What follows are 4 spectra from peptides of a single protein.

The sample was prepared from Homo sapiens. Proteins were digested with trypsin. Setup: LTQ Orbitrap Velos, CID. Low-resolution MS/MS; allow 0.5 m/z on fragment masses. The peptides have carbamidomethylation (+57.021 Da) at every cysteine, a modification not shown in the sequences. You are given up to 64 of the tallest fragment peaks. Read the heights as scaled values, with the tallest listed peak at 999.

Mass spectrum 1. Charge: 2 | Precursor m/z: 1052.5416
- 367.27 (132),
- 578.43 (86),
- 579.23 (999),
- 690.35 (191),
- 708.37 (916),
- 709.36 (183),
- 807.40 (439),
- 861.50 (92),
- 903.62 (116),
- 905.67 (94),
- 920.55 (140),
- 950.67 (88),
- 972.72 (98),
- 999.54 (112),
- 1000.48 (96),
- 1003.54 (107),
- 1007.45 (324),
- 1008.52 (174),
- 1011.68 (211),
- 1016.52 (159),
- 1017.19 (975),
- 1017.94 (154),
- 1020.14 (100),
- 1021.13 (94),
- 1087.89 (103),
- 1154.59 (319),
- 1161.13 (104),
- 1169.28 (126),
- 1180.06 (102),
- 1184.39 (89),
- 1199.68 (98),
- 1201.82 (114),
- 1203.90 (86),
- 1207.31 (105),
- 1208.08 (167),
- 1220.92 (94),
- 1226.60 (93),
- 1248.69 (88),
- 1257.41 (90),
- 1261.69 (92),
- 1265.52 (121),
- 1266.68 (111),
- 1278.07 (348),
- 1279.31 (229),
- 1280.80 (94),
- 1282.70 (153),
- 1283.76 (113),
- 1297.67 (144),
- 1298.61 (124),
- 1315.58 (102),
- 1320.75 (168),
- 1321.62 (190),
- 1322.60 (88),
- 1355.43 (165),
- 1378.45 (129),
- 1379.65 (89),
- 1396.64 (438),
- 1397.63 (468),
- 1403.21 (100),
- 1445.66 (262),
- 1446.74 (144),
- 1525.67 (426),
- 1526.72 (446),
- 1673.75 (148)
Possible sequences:
1) FLAVDIYQM(ox)SLVEPDVSR(+6)	0.99
Peak identities: 579.23 (y5+); 708.37 (y6+); 1397.63 (b12+ isotope); 1526.72 (b13+ isotope); 807.40 (y7+); 1396.64 (b12+); 1525.67 (b13+); 1007.45 (y9+); 1154.59 (y10+); 1445.66 (y12+); 690.35 (y6-H2O+); 709.36 (y6+ isotope); 1008.52 (y9+ isotope); 1282.70 (y11+); 1673.75 (y14+); 1297.67 (b11+); 1446.74 (y12+ isotope); 920.55 (y8+); 367.27 (y3+); 1298.61 (b11+ isotope); 1265.52 (y11-NH3+); 1283.76 (y11+ isotope); 1266.68 (y11-NH3+ isotope); 1184.39 (b10+)

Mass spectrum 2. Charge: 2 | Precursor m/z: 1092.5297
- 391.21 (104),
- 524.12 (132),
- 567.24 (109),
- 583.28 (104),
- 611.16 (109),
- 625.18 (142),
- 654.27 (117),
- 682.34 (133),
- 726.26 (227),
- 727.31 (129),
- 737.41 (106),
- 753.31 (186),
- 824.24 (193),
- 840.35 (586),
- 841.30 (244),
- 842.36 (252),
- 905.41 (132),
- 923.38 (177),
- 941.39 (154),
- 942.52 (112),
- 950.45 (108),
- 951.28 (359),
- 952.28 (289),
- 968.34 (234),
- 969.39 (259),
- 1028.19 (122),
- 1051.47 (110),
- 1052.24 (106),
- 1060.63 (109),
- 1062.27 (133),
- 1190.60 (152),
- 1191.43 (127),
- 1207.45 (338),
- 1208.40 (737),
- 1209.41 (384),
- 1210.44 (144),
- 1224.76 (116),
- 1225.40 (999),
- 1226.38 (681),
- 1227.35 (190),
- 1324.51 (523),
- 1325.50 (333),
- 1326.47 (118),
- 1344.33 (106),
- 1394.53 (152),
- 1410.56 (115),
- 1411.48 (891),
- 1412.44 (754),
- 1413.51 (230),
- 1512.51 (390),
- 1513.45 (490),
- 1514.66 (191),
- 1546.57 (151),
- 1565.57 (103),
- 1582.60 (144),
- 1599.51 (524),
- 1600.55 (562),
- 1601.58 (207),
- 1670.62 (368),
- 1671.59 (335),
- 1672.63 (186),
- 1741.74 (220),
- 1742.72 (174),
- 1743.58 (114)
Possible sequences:
1) LSELAASTSVQEQNTTDEEK(+4)	0.99
Peak identities: 1225.40 (y10+); 1411.48 (y12+); 1412.44 (y12+ isotope); 1208.40 (y10-NH3+); 1226.38 (y10+ isotope); 840.35 (y7+); 1600.55 (y14+ isotope); 1599.51 (y14+); 1324.51 (y11+); 1512.51 (y13+); 1209.41 (y10-NH3+ isotope); 1670.62 (y15+); 951.28 (y8-NH3+); 1671.59 (y15+ isotope); 1325.50 (y11+ isotope); 842.36 (b9-H2O+); 841.30 (y7+ isotope); 968.34 (y8+); 726.26 (y6+); 1741.74 (y16+); 1742.72 (y16+ isotope); 941.39 (b10-H2O+); 1394.53 (y12-NH3+); 1582.60 (y14-NH3+); 625.18 (y5+); 524.12 (y4+); 727.31 (y6+ isotope); 654.27 (b7-H2O+); 942.52 (b10-H2O+ isotope); 567.24 (b6-H2O+)

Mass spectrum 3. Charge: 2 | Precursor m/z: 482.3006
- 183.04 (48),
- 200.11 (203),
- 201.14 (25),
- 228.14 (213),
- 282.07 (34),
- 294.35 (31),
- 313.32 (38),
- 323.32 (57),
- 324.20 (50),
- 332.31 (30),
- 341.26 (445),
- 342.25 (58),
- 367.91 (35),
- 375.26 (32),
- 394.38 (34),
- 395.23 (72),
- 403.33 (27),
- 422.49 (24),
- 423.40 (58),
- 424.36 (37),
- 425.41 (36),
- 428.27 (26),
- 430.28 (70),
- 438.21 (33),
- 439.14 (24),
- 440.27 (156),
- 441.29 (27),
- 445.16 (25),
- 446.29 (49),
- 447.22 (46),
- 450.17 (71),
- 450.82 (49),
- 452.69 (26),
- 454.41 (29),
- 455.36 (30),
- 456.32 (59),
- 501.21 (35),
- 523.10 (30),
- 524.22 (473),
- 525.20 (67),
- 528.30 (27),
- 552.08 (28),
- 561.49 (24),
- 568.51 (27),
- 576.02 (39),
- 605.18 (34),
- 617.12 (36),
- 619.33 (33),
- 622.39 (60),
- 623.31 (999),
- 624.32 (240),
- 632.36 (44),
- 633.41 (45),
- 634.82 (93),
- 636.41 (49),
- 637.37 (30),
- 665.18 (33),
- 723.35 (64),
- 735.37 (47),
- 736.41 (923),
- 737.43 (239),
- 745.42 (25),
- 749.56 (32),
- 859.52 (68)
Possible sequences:
1) NLLVETIR(+6)	0.99
Peak identities: 623.31 (y5+); 736.41 (y6+); 524.22 (y4+); 341.26 (b3+); 624.32 (y5+ isotope); 737.43 (y6+ isotope); 228.14 (b2+); 200.11 (a2+); 440.27 (b4+); 395.23 (y3+); 525.20 (y4+ isotope); 441.29 (b4+ isotope)

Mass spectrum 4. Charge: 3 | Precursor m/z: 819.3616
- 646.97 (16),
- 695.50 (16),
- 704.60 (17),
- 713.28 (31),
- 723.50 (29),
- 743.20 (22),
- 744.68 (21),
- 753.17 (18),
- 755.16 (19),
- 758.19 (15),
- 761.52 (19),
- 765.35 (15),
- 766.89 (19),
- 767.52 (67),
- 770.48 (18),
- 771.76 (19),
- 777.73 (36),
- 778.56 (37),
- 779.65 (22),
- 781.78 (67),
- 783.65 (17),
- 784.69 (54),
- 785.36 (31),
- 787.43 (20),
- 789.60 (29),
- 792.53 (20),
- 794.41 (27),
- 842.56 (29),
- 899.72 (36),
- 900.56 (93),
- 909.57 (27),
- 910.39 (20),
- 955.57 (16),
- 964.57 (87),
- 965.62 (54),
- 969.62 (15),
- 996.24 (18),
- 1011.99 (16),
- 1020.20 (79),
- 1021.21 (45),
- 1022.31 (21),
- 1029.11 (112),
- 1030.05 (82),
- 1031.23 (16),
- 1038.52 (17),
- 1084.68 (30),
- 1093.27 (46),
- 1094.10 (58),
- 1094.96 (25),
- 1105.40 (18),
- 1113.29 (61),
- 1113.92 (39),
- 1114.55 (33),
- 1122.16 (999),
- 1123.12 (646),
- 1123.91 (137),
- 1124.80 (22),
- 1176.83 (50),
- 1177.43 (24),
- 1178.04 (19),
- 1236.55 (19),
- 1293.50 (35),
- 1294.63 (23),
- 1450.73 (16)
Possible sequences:
1) NVGEEEDEEK(+4)GPTEDAQEDAEK(+4)	0.99
Peak identities: 1122.16 (y20++); 1029.11 (y18++); 964.57 (y17++); 1293.50 (y12+); 713.28 (y13++); 842.56 (y15++); 909.57 (y8+); 794.41 (y7+); 1294.63 (y12+ isotope); 910.39 (y8+ isotope)

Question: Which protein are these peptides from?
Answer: Protein CLEC16A (CLEC16A, Q2KHT3).

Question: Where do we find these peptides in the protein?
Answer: NLLVETIR (45-52), NVGEEEDEEKGPTEDAQEDAEK (395-416), LSELAASTSVQEQNTTDEEK (446-465), FLAVDIYQMSLVEPDVSR (726-743).

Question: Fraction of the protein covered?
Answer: Covered residues: 68/1053 (6%).